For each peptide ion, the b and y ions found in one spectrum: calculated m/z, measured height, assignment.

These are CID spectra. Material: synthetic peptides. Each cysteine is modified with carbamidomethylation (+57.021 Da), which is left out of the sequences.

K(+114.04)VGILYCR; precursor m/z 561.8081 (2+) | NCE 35
335.150/7 (y(2))
342.214/20 (b(2))
399.235/4 (b(3))
498.213/18 (y(3))
512.319/19 (b(4))
611.297/38 (y(4))
625.403/10 (b(5))
724.381/7 (y(5))
781.403/100 (y(6))
788.466/5 (b(6))
880.471/4 (y(7))
948.497/2 (b(7))

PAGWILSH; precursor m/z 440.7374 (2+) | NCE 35
156.077/21 (y(1))
169.097/29 (b(2))
226.119/12 (b(3))
243.109/25 (y(2))
328.182/3 (y(5)(2+))
356.193/25 (y(3))
356.692/8 (y(6)(2+))
412.198/31 (b(4))
469.277/38 (y(4))
525.282/18 (b(5))
638.366/15 (b(6))
655.356/11 (y(5))
712.378/100 (y(6))
725.398/11 (b(7))
783.415/35 (y(7))

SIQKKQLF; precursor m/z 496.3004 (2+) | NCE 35
166.086/19 (y(1))
201.123/62 (b(2))
279.170/33 (y(2))
329.182/23 (b(3))
357.219/8 (b(6)(2+))
396.242/100 (y(6)(2+))
407.229/6 (y(3))
413.761/77 (b(7)(2+))
452.784/31 (y(7)(2+))
457.277/6 (b(4))
535.324/38 (y(4))
585.372/25 (b(5))
663.419/81 (y(5))
713.430/38 (b(6))
791.477/100 (y(6))
826.515/12 (b(7))

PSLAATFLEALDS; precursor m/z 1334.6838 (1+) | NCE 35
534.241/1 (y(5))
541.298/2 (b(6))
647.325/2 (y(6))
688.366/5 (b(7))
794.393/1 (y(7))
801.451/10 (b(8))
895.441/4 (y(8))
930.493/24 (b(9))
966.478/1 (y(9))
1001.530/46 (b(10))
1114.614/40 (b(11))
1150.599/1 (y(11))
1229.641/100 (b(12))

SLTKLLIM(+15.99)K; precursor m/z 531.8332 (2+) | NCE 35
201.123/16 (b(2))
294.148/24 (y(2))
302.171/8 (b(3))
381.251/8 (y(6)(2+))
385.263/4 (b(7)(2+))
407.232/28 (y(3))
430.266/8 (b(4))
431.775/100 (y(7)(2+))
488.317/32 (y(8)(2+))
520.316/40 (y(4))
543.350/12 (b(5))
633.400/56 (y(5))
656.434/28 (b(6))
761.495/24 (y(6))
769.518/24 (b(7))
862.543/48 (y(7))
916.554/16 (b(8))

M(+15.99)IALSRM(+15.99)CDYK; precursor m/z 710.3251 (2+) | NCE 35
261.127/5 (b(2))
310.176/96 (y(2))
332.164/9 (b(3))
425.203/3 (y(3))
445.248/1 (b(4))
555.741/5 (b(9)(2+))
580.265/5 (y(9)(2+))
585.234/3 (y(4))
637.272/6 (b(10)(2+))
688.381/8 (b(6))
732.269/3 (y(5))
835.416/1 (b(7))
888.370/3 (y(6))
975.402/9 (y(7))
995.447/3 (b(8))
1088.486/5 (y(8))
1110.474/100 (b(9))
1159.523/8 (y(9))
1273.537/12 (b(10))

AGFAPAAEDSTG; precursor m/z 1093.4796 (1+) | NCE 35
515.261/6 (b(6))
579.226/3 (y(6))
586.298/7 (b(7))
650.263/2 (y(7))
715.341/13 (b(8))
747.316/100 (y(8))
818.353/27 (y(9))
830.368/21 (b(9))
917.400/20 (b(10))
965.421/4 (y(10))
1018.448/44 (b(11))
1022.443/1 (y(11))

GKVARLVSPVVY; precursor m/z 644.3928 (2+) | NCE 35
281.150/3 (y(2))
285.192/1 (b(3))
356.229/2 (b(4))
454.787/3 (b(9)(2+))
477.271/9 (y(4))
504.322/33 (b(10)(2+))
512.330/5 (b(5))
551.835/2 (y(10)(2+))
553.856/100 (b(11)(2+))
564.303/11 (y(5))
615.882/15 (y(11)(2+))
625.414/5 (b(6))
724.483/19 (b(7))
811.515/9 (b(8))
1003.594/2 (y(9))
1007.636/10 (b(10))
1102.662/2 (y(10))
1106.704/1 (b(11))